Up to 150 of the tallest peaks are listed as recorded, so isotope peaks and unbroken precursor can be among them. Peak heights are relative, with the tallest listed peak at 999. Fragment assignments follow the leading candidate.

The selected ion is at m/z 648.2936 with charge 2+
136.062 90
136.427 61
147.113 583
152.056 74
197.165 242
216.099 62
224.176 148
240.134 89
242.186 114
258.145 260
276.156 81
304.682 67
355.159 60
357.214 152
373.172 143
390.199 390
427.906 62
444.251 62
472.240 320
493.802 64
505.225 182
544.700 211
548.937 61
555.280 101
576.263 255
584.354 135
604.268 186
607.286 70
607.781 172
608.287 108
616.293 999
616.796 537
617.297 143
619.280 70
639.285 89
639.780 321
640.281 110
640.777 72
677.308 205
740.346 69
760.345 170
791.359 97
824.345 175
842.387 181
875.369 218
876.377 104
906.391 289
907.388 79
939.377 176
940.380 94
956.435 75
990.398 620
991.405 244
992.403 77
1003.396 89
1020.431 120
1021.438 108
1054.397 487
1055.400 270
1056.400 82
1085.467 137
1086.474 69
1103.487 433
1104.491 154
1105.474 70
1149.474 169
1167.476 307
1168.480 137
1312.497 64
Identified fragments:
ion	m/z
y1	147.113
y2	276.156
y3	390.199
y4	505.225
y5	576.263
y6	677.308
y7	824.345
y8	939.377
y9	1054.397
y10	1167.476
b2	242.186
b3	357.214
b4	472.240
b5	619.280
b7	791.359
b8	906.391
b9	1020.431
b10	1149.474
y2-H2O	258.145
y3-NH3	373.172
y7-CH4SO	760.345
y8-CH4SO	875.369
y9-CH4SO	990.398
y10-CH4SO	1103.487
b2-H2O	224.176
b5-CH4SO	555.280
b8-CH4SO	842.387
b9-CH4SO	956.435
b9-NH3	1003.396
precursor-CH4SO 2+	616.293
precursor-H2O 2+	639.285
precursor-NH3 2+	639.780
precursor-CH4SO 2+ M+1	616.796
precursor-CH4SO 2+ M+2	617.297
precursor-NH3 2+ M+1	640.281
y8-CH4SO M+1	876.377
b8 M+1	907.388
y8 M+1	940.380
y9-CH4SO M+1	991.405
y9-CH4SO M+2	992.403
b9 M+1	1021.438
y9 M+1	1055.400
y9 M+2	1056.400
y10-CH4SO M+1	1104.491
y10 M+1	1168.480
First choice: KLDDM[+15.9949]TADNEK
ID confidence: near certain
Lower-ranked matches: none found
Chemical formula: C51H86N14O23S; Mass error: +1.2 ppm; Bonds covered: 10 of 10; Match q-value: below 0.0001; From protein: Myosin heavy chain (EHI_110180, C4LU72); Position in protein: 1287-1297; Residues the ladder does not order: none

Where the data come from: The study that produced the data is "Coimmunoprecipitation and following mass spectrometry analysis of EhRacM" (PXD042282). Sample source (organism): Entamoeba histolytica HM-1:IMSS. Conditions of this sample: strain: HM-1:IMSS; material: trophozoites; genotype: empty vector (pEhEx-HA mock); treatment: DSP crosslinking; medium: BIS medium; extract: anti-HA co-immunoprecipitation eluate. The enzyme used for digestion was trypsin. Acquired on Orbitrap Fusion Lumos.